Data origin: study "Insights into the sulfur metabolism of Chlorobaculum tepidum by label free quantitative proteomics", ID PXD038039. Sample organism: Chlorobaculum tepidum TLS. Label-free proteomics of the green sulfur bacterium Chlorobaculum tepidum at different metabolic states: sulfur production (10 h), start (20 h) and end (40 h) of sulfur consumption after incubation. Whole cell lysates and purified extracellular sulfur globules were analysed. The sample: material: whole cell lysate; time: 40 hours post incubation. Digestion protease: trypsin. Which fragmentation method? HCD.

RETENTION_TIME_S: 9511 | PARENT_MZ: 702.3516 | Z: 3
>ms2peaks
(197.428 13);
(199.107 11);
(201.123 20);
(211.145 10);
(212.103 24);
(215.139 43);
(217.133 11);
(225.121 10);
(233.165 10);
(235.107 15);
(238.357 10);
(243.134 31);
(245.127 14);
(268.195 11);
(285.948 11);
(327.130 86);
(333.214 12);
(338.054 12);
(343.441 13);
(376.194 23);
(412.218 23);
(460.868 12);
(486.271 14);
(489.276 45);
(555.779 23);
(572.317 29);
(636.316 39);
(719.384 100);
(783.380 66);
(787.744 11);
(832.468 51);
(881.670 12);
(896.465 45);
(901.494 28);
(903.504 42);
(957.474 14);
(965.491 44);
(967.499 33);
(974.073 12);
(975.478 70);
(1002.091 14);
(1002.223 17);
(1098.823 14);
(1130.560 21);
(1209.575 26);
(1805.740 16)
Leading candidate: IESDKSAPFYALFM[+15.9949]LNSR
Match probability: 0.90
Lower-ranked matches: none found
Chemical formula: C95H145N23O29S
Bonds covered: 8 of 17
Protein match: Peptidyl-prolyl cis-trans isomerase SurA (surA, Q8KAA2)
Residues whose order the peaks leave open: I1-E2, S3-F9, N16-R18
Fragment assignments:
m/z 376.19: y3
m/z 489.28: y4
m/z 636.32: y5
m/z 783.38: y6
m/z 896.47: y7
m/z 967.50: y8
m/z 1130.56: y9
m/z 243.13: b2
m/z 975.48: b9
m/z 1209.58: b11
m/z 245.13: y2-NH3
m/z 572.32: y5-CH4SO
m/z 719.38: y6-CH4SO
m/z 832.47: y7-CH4SO
m/z 903.50: y8-CH4SO
m/z 225.12: b2-H2O
m/z 957.47: b9-H2O
m/z 215.14: a2